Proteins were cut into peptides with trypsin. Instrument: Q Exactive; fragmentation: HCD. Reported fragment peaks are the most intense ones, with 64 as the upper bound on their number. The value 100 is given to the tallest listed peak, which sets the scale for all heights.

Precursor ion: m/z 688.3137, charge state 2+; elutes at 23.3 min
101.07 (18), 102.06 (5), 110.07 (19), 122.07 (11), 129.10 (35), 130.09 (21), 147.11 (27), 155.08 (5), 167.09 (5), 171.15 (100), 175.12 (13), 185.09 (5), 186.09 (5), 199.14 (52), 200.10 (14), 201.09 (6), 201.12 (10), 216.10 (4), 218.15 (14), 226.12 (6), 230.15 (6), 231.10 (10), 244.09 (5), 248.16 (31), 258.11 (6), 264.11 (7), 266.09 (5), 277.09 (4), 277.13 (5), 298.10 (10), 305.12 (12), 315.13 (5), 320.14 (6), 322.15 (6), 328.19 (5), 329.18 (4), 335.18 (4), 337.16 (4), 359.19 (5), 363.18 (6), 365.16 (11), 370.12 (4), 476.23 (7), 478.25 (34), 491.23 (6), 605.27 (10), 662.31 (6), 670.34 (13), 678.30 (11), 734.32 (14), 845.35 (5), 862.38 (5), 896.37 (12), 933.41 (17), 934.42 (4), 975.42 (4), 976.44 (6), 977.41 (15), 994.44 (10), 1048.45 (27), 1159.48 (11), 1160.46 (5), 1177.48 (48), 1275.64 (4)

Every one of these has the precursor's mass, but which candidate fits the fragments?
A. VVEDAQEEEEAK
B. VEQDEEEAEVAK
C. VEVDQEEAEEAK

Candidate A.

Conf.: near certain
Interpreted peaks: 171.15 is a2 | 199.14 is b2 | 1177.48 is y10 | 129.10 is y1-18 | 147.11 is y1 | 1048.45 is y9 | 130.09 is y1-17 | 101.07 is immonium Q | 933.41 is y8 | 734.32 is y6 | 200.10 is AQ internal | 218.15 is y2 | 1159.48 is y10-18 | 605.27 is y5 | 201.12 is y2-17 | 476.23 is y4 | 201.09 is EA internal | 258.11 is QE internal | 102.06 is immonium E | 315.13 is DAQ internal | 862.38 is y7 | 1160.46 is y10-17 | 845.35 is y7-17 | 328.19 is b3 | 329.18 is y3-18